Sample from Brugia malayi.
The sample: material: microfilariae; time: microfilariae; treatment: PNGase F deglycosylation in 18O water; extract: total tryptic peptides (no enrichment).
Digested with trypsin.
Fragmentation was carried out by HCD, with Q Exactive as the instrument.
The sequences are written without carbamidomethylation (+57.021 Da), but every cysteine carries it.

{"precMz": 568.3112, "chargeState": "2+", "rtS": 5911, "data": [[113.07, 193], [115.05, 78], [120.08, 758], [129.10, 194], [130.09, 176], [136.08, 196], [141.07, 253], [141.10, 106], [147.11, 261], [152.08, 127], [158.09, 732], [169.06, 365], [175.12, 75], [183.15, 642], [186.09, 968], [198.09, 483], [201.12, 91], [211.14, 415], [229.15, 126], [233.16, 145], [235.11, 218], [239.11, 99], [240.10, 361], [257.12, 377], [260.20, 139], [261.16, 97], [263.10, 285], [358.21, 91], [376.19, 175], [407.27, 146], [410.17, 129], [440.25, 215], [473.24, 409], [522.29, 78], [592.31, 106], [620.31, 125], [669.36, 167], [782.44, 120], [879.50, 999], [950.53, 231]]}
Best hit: NAAPLFDFLK
Conf.: very high, 99%
Formula: C55H82N12O14
Calculated monoisotopic mass: 1134.6073 Da
Error: +0.4 ppm
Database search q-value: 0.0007
Source protein: Glutathione peroxidase (Bm5237, A0A4E9FJY0)
Position in protein: 126-135
Taxon: Brugia malayi
Residues the ladder does not order: N1-A2
Peak identities:
mz,ion
120.08,imm(F)
129.10,y1-H2O
130.09,y1-NH3
147.11,y1
158.09,a2
169.06,b2-NH3
183.15,int PL-CO
186.09,b2
211.14,int PL
233.16,int LF-CO
235.11,int FD-CO
239.11,b3-H2O
240.10,b3-NH3
257.12,b3
260.20,y2
261.16,int LF
263.10,int FD
358.21,int PLF
376.19,int LFD
407.27,y3
410.17,int FDF
440.25,y7^2
473.24,int PLFD
522.29,y4
620.31,int PLFDF
669.36,y5
782.44,y6
879.50,y7
950.53,y8